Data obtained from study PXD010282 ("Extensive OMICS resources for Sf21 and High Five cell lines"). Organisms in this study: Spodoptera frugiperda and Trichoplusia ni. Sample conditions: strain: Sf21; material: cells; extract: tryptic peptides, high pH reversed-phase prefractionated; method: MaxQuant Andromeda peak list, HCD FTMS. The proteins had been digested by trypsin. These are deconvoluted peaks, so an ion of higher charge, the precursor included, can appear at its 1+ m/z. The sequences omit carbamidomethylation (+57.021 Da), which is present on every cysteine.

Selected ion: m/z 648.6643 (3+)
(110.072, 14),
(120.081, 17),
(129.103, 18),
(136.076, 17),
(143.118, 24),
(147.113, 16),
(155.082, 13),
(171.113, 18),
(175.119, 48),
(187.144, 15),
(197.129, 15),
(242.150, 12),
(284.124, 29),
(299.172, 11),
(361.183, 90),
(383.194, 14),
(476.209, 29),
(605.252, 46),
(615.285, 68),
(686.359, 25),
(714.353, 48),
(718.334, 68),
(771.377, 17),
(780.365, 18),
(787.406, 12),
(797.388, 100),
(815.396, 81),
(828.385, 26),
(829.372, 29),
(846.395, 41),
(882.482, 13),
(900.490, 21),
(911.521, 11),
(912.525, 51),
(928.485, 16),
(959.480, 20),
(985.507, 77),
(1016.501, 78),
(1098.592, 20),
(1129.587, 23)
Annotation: 175.119 is y1, 361.183 is y3, 476.209 is y4, 605.252 is y5, 718.334 is y6, 846.395 is y7, 959.480 is y8, 1016.501 is y9, 1129.587 is y10, 615.285 is b5, 714.353 is b6, 815.396 is b7, 928.485 is b8, 985.507 is b9, 1098.592 is b10, 828.385 is y7-H2O, 829.372 is y7-NH3, 797.388 is b7-H2O, 686.359 is a6, 787.406 is a7, 900.490 is a8, 143.118 is internal IG-CO, 171.113 is internal IG, 242.150 is internal LQ, 299.172 is internal GLQ
Likeliest peptide: RQESNVTIGLQLEDGER (high)
Mods: none
Monoisotopic mass: 1942.9708 Da
Precursor mass error: +0.1 ppm
Share of listed intensity explained: 79%
Bonds covered: 11 of 16
Residues the ladder does not order: R1-N5, G15-E16